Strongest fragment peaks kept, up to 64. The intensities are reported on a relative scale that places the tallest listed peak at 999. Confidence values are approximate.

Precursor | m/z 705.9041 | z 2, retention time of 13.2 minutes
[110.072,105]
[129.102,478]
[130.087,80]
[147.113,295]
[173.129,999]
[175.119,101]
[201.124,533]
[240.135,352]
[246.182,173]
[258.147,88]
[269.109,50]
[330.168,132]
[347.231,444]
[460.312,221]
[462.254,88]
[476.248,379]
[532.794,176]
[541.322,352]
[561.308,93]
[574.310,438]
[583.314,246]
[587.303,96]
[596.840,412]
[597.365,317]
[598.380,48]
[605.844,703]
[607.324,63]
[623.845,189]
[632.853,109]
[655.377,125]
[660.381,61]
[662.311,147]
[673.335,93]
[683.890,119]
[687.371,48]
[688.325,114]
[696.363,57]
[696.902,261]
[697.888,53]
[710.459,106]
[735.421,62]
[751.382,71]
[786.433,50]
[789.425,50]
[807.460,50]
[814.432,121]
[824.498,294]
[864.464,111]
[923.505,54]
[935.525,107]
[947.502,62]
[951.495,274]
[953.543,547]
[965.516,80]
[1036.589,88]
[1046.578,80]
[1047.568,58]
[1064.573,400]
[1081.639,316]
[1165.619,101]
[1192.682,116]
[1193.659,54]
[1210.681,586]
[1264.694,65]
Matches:
1) TVEKENLHITVK, probability 99%
Chemical formula: C62H107N17O20; Precursor error: +4.1 ppm; Explained intensity: 86%; Protein's organism: Methanococcus maripaludis; Measured neutral mass: 1409.794 Da; Residues whose order the peaks leave open: none
Labelled peaks:
[110.072,105] H immonium
[129.102,478] y1-H2O
[130.087,80] y1-NH3
[147.113,295] y1
[173.129,999] a2
[175.119,101] none
[201.124,533] b2
[240.135,352] int EK-H2O
[246.182,173] y2
[258.147,88] int EK
[269.109,50] none
[330.168,132] b3
[347.231,444] y3
[460.312,221] y4
[462.254,88] none
[476.248,379] b8++
[532.794,176] b9++
[541.322,352] y9++
[561.308,93] none
[574.310,438] b10-H2O++
[583.314,246] b10++
[587.303,96] b5
[596.840,412] y10-H2O++
[597.365,317] y5
[598.380,48] none
[605.844,703] y10++
[607.324,63] none
[623.845,189] b11-H2O++
[632.853,109] b11++
[655.377,125] y11++
[660.381,61] none
[662.311,147] none
[673.335,93] none
[683.890,119] none
[687.371,48] none
[688.325,114] none
[696.363,57] none
[696.902,261] p-H2O++
[697.888,53] none
[710.459,106] y6
[735.421,62] none
[751.382,71] none
[786.433,50] a7
[789.425,50] none
[807.460,50] none
[814.432,121] b7
[824.498,294] y7
[864.464,111] none
[923.505,54] none
[935.525,107] y8-H2O
[947.502,62] none
[951.495,274] b8
[953.543,547] y8
[965.516,80] none
[1036.589,88] none
[1046.578,80] b9-H2O
[1047.568,58] none
[1064.573,400] b9
[1081.639,316] y9
[1165.619,101] b10
[1192.682,116] y10-H2O
[1193.659,54] y10-NH3
[1210.681,586] y10
[1264.694,65] b11

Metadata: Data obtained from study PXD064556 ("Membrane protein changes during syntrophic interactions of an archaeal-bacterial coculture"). Species in the dataset: Nitratidesulfovibrio vulgaris str. Hildenborough and Methanococcus maripaludis S2. Recorded for this sample: treatment: monoculture; material: whole cells; medium: CCMA medium, anaerobic, 37 °C; time: stationary phase. Proteins were proteolysed with trypsin. The mass spectrometer used was Orbitrap Exploris 480, with HCD as the fragmentation method.